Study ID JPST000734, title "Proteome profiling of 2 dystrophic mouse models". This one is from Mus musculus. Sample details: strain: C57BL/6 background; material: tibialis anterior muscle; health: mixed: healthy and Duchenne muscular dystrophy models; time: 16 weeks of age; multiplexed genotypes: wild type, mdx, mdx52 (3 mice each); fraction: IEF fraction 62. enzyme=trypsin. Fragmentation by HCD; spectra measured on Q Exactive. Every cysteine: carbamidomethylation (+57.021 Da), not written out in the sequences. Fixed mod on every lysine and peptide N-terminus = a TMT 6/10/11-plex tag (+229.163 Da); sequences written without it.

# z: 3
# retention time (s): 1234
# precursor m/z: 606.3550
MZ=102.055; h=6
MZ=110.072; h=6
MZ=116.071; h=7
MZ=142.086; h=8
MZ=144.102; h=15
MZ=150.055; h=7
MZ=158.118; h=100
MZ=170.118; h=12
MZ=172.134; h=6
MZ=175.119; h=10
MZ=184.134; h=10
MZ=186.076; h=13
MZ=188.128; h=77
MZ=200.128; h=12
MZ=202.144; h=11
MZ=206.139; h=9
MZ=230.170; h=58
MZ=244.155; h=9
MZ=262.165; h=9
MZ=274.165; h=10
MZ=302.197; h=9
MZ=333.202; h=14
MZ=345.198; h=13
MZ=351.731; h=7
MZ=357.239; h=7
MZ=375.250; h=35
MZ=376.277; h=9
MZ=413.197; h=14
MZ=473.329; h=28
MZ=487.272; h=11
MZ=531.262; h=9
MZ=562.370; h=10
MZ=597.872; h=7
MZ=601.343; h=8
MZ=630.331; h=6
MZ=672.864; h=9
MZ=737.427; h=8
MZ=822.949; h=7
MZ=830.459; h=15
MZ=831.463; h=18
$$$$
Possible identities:
1) DGEVEKNNPK (90%)
Modifications: only the fixed ones
Calculated mass: 1816.0299 Da
Precursor mass error: +7.3 ppm
Cleavages seen: 5 of 9
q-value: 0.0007
Protein: Protein-arginine deiminase type-2 (Padi2, Q08642)
Neutral mass: 1816.043 Da
Peaks accounted for: y1+ 376.277; y2+ 473.329; b1+ 345.198; b3+ 531.262; b4+ 630.331; b8++ 672.864; Imm-E 102.055; tag ion 230.170